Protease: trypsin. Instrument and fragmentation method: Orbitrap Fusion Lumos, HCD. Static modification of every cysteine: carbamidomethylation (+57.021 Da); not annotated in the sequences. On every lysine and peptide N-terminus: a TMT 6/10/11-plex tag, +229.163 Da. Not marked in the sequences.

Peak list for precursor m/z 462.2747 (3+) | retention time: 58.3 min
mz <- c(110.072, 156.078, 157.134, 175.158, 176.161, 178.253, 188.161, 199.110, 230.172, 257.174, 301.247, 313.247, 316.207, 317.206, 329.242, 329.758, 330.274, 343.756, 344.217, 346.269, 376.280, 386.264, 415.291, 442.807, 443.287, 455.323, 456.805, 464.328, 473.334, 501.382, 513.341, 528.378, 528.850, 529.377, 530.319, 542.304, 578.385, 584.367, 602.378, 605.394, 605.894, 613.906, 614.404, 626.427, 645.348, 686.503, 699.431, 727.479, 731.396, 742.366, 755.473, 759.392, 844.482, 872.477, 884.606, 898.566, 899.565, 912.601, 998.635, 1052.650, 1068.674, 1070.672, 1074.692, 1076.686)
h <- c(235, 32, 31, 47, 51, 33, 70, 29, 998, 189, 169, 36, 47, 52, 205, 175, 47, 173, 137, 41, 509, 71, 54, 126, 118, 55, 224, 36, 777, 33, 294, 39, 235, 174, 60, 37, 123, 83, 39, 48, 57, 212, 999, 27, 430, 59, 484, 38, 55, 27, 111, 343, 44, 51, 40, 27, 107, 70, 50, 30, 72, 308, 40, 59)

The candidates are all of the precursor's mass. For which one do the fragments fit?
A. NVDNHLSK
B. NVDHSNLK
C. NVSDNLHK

Pick C, NVSDNLHK. Count of matched b and y ions: 3 for A, 3 for B and 10 for C.

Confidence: near certain
Annotation:
110.072  imm. H
230.172  whole tag
257.174  y2²⁺
344.217  b1
376.280  y1
415.291  a2
443.287  b2
513.341  y2
530.319  b3
626.427  y3
645.348  b4
731.396  a5
742.366  b5-NH3
759.392  b5
844.482  a6
872.477  b6